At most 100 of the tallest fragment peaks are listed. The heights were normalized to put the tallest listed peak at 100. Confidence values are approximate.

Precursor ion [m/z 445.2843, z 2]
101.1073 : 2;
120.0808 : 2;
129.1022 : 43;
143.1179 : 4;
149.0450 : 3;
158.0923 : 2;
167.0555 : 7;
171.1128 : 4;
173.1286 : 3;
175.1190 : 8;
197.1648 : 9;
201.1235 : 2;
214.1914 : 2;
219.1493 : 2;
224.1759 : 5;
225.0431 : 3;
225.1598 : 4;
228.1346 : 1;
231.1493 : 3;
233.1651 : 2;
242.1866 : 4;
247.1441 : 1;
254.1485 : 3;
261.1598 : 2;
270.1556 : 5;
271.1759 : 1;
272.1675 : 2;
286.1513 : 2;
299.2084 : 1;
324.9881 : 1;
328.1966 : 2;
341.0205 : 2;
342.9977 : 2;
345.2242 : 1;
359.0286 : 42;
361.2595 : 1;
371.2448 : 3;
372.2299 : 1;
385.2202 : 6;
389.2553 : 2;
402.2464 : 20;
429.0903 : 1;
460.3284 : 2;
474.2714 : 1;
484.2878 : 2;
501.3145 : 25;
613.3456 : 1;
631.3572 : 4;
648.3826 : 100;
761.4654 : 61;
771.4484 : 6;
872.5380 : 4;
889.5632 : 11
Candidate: KLFVGGLR (confident, 99%)
Mass error: -0.5 ppm
Matched intensity: 66%
Bonds covered: 6 of 7
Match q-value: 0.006
From protein: Heterogeneous nuclear ribonucleoprotein 87F (Hrb87F, P48810)
Protein's organism: Drosophila melanogaster
Precursor neutral mass: 888.554 Da
Peak labels:
648.3826: y6
761.4654: y7
501.3145: y5
402.2464: y4
889.5632: precursor
175.1190: y1
385.2202: y4-NH3
224.1759: b2-H2O
171.1128: internal-GL
242.1866: b2
143.1179: internal-GL-CO
225.1598: b2-NH3
631.3572: y6-NH3
371.2448: b3-H2O
219.1493: internal-FV-CO
484.2878: y5-NH3
328.1966: y3-NH3
101.1073: a1
214.1914: a2
261.1598: internal-LF
120.0808: imm. F
158.0923: y1-NH3
233.1651: internal-LF-CO
389.2553: b3
345.2242: y3
372.2299: b3-NH3
271.1759: y2-NH3
361.2595: a3
228.1346: internal-GGL
247.1441: internal-FV

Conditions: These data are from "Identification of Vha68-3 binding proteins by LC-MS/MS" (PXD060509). The sample is from Drosophila melanogaster. The study identifies proteins that bind Vha68-3 in Drosophila S2 cells. HA-tagged Vha68-3 was expressed and immunoprecipitated with anti-HA beads, and bound proteins were identified by label-free LC-MS/MS and compared with a control immunoprecipitation. Conditions of this sample: strain: S2 cell line; material: cells; extract: anti-HA immunoprecipitate, in-gel digest. Digested with trypsin. The experiment used Orbitrap Fusion Lumos as its mass spectrometer. Processing: isotope clusters collapsed and converted to charge 1; other peaks left as measured.